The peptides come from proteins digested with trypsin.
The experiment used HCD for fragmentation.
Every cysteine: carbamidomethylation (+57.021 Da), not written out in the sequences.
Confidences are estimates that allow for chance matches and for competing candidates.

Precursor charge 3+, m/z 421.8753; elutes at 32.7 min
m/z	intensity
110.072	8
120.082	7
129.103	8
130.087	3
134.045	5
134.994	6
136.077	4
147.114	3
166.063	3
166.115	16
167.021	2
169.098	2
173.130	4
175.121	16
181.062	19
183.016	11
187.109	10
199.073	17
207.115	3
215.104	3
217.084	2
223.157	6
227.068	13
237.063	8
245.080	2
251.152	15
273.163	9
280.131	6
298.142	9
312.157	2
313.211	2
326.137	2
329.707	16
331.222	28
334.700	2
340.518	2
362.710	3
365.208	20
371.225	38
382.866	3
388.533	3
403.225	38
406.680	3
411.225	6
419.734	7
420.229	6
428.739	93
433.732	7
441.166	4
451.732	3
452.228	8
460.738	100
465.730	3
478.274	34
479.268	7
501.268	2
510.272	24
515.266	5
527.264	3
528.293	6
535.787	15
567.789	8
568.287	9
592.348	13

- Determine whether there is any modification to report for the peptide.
  Yep: oxidation on M5.

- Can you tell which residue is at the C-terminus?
  The residue is arginine (R).

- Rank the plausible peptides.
    EDVDM[Oxidation]LVDRR - 99%

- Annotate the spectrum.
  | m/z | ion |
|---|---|
| 460.738 | y7^2 |
| 428.739 | y7-CH4SO^2 |
| 371.225 | y6-CH4SO^2 |
| 403.225 | y6^2 |
| 478.274 | y8-CH4SO^2 |
| 331.222 | y2 |
| 510.272 | y8^2 |
| 166.115 | y2^2 |
| 329.707 | y5^2 |
| 175.121 | y1 |
| 535.787 | y9-CH4SO^2 |
| 227.068 | b2-H2O |
| 273.163 | y4^2 |
| 568.287 | y9^2 iso1 |
| 567.789 | y9^2 |
| 452.228 | y7-NH3^2 |
| 528.293 | y4-NH3 |
| 441.166 | b4-H2O |
| 451.732 | y7-H2O^2 |
| 326.137 | b3-H2O |
| 340.518 | y8^3 |
| 217.084 | a2 |
| 501.268 | y8-H2O^2 |
| 313.211 | y2-H2O |
| 245.080 | b2 |